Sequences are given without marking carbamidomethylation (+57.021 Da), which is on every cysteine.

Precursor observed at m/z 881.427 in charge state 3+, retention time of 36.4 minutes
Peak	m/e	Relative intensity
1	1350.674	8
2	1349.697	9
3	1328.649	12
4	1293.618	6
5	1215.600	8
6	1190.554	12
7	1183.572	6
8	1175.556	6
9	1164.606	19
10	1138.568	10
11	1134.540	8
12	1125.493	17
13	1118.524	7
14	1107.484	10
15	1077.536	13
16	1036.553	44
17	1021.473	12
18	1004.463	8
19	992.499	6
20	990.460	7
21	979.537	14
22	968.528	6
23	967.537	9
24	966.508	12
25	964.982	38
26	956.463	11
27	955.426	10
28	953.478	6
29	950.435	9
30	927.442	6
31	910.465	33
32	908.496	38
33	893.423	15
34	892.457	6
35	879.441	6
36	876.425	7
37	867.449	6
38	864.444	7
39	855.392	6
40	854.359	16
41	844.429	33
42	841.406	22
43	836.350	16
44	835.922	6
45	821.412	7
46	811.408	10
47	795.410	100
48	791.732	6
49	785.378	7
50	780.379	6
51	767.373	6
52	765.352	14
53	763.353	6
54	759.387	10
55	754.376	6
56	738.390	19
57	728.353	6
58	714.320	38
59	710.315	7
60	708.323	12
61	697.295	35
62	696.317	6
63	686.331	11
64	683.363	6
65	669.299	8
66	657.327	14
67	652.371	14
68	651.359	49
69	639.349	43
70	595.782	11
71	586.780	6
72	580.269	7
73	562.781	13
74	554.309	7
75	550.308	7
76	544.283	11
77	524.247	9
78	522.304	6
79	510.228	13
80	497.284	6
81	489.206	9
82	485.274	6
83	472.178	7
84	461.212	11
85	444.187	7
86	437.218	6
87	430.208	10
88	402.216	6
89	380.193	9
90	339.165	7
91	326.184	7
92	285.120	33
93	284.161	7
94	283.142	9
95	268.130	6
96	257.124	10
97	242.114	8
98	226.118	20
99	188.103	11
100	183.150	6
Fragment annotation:
PGA internal 226.118
PGS internal 242.114
QQ internal 257.124
P[+15.9949]GP internal 268.130
GAPG internal 283.142
P[+15.9949]GN internal 285.120
y7++ 326.184
P[+15.9949]GPA internal 339.165
PGAPG internal 380.193
a5 461.212
b5-NH3 472.178
b5 489.206
y5 497.284
P[+15.9949]GNPGA internal 510.228
P[+15.9949]GPAGQ internal 524.247
y6 554.309
y7 651.359
b8-H2O 696.317
b8-NH3 697.295
b8 714.320
y8 738.390
y17++ 759.387
y9 795.410
y19-NH3++ 835.922
y19++ 844.429
y20-NH3++ 879.441
y10 908.496
b11 955.426
y22-NH3++ 956.463
y22++ 964.982
y11 979.537
y12 1036.553
y25++ 1077.536
b13-H2O 1107.484
b13 1125.493
y13 1164.606
y15 1349.697
Hits:
1. GFP[+15.9949]GNPGAPGSP[+15.9949]GPAGQQGAIGSPGPAGPR: 70%
Neutral mass: 2641.259 Da

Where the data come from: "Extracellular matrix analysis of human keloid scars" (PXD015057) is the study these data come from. Sample from Homo sapiens. Enzymatic digestion was performed using trypsin. Instrument for these spectra: Q Exactive.